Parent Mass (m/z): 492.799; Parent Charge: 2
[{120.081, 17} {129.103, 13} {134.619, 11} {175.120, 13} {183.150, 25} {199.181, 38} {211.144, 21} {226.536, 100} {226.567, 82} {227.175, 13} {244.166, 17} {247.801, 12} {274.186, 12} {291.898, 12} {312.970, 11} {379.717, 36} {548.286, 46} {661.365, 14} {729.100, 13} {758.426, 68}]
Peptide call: ILPLLMER - very high, 98%
Modified residues: none
Matched intensity: 40%
Bond coverage: 4 of 7
Neutral mass: 983.583 Da
Peak labels:
175.120 y1
548.286 y4
661.365 y5
758.426 y6
379.717 y6^2
227.175 b2
199.181 a2

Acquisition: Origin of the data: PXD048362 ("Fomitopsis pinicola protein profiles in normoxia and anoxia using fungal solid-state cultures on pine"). The sample was taken from Fomitopsis pinicola. Digestion protease: trypsin. The instrument was Orbitrap Exploris 480.